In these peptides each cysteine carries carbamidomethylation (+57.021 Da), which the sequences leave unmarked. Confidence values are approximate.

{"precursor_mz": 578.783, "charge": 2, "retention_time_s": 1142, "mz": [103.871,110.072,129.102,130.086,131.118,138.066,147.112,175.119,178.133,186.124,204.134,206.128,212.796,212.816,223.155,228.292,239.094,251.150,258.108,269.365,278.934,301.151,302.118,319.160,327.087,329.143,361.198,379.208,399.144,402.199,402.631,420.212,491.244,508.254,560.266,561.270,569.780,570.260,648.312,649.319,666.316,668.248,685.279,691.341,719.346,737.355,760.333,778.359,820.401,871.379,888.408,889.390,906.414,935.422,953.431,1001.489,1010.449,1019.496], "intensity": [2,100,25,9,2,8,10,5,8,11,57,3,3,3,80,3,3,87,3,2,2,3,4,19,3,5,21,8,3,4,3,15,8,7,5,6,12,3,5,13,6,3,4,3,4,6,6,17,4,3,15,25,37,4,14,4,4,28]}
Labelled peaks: imm(H) = 110.072 | y1-H2O = 129.102 | y1-NH3 = 130.086 | y1 = 147.112 | y2-H2O = 186.124 | y2 = 204.134 | a2 = 223.155 | b2 = 251.150 | int QE = 258.108 | y3-H2O = 301.151 | y3 = 319.160 | int QEA = 329.143 | b3-H2O = 361.198 | b3 = 379.208 | y4-H2O = 402.199 | y4 = 420.212 | y5 = 491.244 | b4 = 508.254 | y6-H2O = 560.266 | b5-H2O = 561.270 | precursor-H2O^2 = 569.780 | precursor-NH3^2 = 570.260 | b6-H2O = 648.312 | y7 = 649.319 | b6 = 666.316 | b7-H2O = 719.346 | b7 = 737.355 | y8 = 778.359 | b8-H2O = 820.401 | y9-H2O = 888.408 | y9-NH3 = 889.390 | y9 = 906.414 | b9-H2O = 935.422 | b9 = 953.431 | y10-H2O = 1001.489 | b10 = 1010.449 | y10 = 1019.496
Proposed peptide: HLQEASATDGK [firm]
Chemical formula: C47H77N15O19
Explained intensity: 90%
Backbone bonds with an ion: 9 of 10
Observed mass: 1155.551 Da

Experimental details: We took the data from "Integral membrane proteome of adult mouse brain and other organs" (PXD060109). Sample: Mus musculus. Membrane preparations extracted with 100 mM Na2CO3 pH 11, pellets solubilized in ComplexioLyte91, short SDS-PAGE, in-gel tryptic digestion; nanoLC C18 reversed-phase, LTQ Orbitrap XL (also Q Exactive HF-X), label-free quantification. Conditions of this sample: genotype: wild type; material: spleen; extract: integral membrane fraction (carbonate-extracted); time: adult. Protease: trypsin.